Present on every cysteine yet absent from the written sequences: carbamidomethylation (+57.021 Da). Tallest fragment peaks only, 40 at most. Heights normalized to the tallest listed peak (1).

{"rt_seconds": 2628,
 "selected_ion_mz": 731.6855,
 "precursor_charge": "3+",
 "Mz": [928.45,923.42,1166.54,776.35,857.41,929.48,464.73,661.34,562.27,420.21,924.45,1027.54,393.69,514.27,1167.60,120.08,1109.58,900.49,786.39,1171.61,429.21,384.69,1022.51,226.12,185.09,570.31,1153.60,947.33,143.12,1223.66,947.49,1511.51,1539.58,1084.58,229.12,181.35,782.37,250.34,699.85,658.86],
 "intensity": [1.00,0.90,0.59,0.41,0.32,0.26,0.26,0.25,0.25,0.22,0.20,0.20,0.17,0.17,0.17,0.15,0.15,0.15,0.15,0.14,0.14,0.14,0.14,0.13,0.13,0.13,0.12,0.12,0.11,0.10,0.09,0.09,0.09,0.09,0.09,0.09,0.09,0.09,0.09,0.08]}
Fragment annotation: 562.27 [y5], 776.35 [y7 +DV], 923.42 [y8 +F], 1166.54 [y11 +GSV], 393.69 [b8²⁺], 857.41 [b9 +A], 429.21 [b9²⁺], 928.45 [b10 +A], 464.73 [b10²⁺], 514.27 [b11²⁺ +V], 384.69 [b8-H2O²⁺], 420.21 [b9-H2O²⁺], 120.08 [imm. F]
Assignment: [Acetyl]-RGTGGVDTAAVGSVFDVSNADR
Chance of being right: 90%
Modifications: acetylation on the N-terminus
Formula: C90H145N29O35
Mass error: -5.1 ppm
Bond coverage: 7 of 21
Source protein: Creatine kinase M-type (CKM, P06732)
Residues: 320-341
Organism: Homo sapiens

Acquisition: The sample was prepared from Homo sapiens. Proteins were cut into peptides with trypsin. The technique used to fragment the peptides was HCD.